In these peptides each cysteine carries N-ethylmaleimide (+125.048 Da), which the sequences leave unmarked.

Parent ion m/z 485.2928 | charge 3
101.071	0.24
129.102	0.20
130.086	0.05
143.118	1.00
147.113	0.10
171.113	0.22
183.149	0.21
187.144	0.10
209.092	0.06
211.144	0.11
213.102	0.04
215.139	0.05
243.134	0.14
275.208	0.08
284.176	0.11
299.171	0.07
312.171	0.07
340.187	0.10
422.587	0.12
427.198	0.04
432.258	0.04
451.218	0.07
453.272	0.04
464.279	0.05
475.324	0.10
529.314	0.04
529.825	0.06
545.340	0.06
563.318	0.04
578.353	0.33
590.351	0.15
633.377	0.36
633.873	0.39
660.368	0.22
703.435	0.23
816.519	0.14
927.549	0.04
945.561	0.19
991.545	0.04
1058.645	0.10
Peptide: GIQPLEILDSIKK
Est. probability: 99%
Other candidates: n/a
Formula: C66H116N16O20 | Mass error: +1.0 ppm | Explained intensity: 82% | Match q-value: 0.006 | Neutral mass: 1452.857 Da | Order not shown by the fragments: G1-I2, S10-I11
Marked peaks: 147.113 y1, 275.208 y2, 475.324 y4, 590.351 y5, 703.435 y6, 816.519 y7, 945.561 y8, 1058.645 y9, 529.825 y9^2+, 578.353 y10^2+, 171.113 b2, 299.171 b3, 129.102 y1-18, 130.086 y1-17, 927.549 y8-18, 464.279 y8-18^2+, 633.377 y11-18^2+, 633.873 y11-17^2+, 143.118 a2, 183.149 internal PL-28, 211.144 internal PL, 215.139 internal LE-28, 243.134 internal LE, 340.187 internal PLE, 453.272 internal PLEI, 101.071 imm Q

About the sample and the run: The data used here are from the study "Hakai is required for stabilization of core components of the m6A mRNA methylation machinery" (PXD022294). Sample origin: Drosophila melanogaster. Conditions of this sample: strain: S2R+; material: cells; genotype: control knockdown (lacZ dsRNA). Proteins were digested with trypsin. Spectra from Q Exactive Plus, fragmentation method HCD.